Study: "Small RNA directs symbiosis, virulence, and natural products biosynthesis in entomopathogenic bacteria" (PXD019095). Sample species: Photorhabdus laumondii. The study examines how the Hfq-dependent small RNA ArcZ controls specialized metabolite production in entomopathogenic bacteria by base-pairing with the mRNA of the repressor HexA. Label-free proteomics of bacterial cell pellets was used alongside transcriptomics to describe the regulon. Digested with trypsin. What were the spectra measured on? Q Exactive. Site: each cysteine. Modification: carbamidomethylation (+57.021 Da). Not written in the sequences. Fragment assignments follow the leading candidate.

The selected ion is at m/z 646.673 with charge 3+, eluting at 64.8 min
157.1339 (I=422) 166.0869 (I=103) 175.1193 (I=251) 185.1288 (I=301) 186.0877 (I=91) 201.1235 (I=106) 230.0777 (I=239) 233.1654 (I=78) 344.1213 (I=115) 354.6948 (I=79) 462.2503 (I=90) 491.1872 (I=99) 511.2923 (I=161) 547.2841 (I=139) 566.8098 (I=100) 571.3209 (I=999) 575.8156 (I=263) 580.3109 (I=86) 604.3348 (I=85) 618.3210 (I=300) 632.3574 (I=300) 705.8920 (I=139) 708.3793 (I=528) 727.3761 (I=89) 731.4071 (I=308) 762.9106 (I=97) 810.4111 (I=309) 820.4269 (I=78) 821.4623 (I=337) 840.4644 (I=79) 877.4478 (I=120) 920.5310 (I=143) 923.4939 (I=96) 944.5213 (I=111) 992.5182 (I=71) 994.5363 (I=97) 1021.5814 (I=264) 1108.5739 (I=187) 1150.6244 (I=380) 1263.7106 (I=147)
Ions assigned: 175.12 -> y1, 571.32 -> y5, 708.38 -> y6, 354.69 -> y6^2, 821.46 -> y7, 920.53 -> y8, 1021.58 -> y9, 511.29 -> y9^2, 1150.62 -> y10, 575.82 -> y10^2, 1263.71 -> y11, 632.36 -> y11^2, 705.89 -> y12^2, 762.91 -> y13^2, 820.43 -> y14^2, 547.28 -> y14^3, 877.45 -> y15^2, 185.13 -> b2, 566.81 -> y10-18^2, 157.13 -> a2, 186.09 -> internal AN, 201.12 -> internal TV, 230.08 -> internal ND, 344.12 -> internal NDN, 491.19 -> internal NDNF
Top hit: LANDNFIETVLHPIADR
Conf.: high
Calculated mass: 1937.0007 Da; Matched intensity: 74%; Order taken from the database: L1-A2, P13-D16